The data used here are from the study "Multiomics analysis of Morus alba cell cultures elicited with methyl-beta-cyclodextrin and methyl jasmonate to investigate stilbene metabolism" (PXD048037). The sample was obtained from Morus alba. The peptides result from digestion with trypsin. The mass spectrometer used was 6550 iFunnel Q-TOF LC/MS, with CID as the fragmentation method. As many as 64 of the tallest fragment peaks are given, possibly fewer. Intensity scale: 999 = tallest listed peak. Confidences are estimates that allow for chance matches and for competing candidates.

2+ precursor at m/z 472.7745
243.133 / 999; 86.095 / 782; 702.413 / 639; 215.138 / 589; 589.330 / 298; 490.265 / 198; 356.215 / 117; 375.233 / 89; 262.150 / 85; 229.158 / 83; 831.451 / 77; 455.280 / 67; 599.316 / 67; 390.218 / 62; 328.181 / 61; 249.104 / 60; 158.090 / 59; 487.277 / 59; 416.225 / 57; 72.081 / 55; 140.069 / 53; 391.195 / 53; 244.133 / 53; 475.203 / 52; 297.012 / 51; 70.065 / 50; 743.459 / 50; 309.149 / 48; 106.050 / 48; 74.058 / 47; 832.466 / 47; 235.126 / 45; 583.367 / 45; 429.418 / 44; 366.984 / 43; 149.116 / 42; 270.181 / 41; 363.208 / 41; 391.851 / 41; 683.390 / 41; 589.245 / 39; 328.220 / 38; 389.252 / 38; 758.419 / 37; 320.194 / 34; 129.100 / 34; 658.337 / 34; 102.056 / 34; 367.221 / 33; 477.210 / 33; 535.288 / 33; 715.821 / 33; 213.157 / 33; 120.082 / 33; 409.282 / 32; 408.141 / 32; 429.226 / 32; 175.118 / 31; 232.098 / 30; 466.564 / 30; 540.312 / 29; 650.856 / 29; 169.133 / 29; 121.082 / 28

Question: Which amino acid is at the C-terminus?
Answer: Arginine, symbol R.

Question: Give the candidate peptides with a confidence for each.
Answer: LEIVDLSR - secure, 99%

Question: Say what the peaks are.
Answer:
* 175.118 = y1 +R
* 262.150 = y2 +S
* 375.233 = y3 +L
* 490.265 = y4 +D
* 589.330 = y5 +V
* 702.413 = y6 +I
* 831.451 = y7 +E
* 416.225 = y7++
* 243.133 = b2 +LE
* 356.215 = b3 +I
* 455.280 = b4 +V
* 683.390 = b6 +DL
* 158.090 = y1-NH3
* 215.138 = a2
* 328.220 = a3
* 213.157 = IV internal
* 72.081 = imm(V)
* 86.095 = imm(L/I)
* 102.056 = imm(E)

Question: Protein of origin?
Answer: Polygalacturonase inhibitor (L484_028061, W9SWB8, Morus notabilis), residues 242 to 249.